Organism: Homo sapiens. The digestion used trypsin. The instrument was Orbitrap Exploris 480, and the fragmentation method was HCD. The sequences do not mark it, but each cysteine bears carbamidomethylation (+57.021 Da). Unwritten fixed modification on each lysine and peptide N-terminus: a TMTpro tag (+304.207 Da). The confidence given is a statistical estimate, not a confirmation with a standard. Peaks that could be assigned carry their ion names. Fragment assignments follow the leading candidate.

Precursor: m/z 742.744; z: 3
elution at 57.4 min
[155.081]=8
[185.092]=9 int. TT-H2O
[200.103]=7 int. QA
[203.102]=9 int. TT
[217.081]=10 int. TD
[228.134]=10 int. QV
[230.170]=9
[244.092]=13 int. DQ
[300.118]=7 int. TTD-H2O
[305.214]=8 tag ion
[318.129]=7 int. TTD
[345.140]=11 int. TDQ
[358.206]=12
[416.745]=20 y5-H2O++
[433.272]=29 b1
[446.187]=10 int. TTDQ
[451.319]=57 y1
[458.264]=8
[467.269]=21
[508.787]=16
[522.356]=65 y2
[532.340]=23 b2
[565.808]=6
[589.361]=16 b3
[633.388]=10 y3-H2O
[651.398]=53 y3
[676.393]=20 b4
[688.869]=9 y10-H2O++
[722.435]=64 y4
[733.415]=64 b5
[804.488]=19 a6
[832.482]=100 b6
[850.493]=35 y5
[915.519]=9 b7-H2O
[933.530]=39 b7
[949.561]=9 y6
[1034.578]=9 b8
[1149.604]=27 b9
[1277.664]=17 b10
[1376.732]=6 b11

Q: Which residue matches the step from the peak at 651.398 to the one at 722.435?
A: Gap: 71.037 | Match: alanine (A) | Residue mass: 71.037

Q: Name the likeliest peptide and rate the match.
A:
* QVGSGVTTDQVQAEAK [secure, 99%]

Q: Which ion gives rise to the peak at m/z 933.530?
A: Ion: b7. m/z: 933.530. Corresponds to the first 7 residues (QVGSGVT), charge 1+.

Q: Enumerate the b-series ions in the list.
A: b1, b2, b3, b4, b5, b6, b7, b8, b9, b10 and b11.

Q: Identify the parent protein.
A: Immunoglobulin heavy constant mu (IGHM, P01871), residues 154 to 169; number of other genes with the same peptide: 1.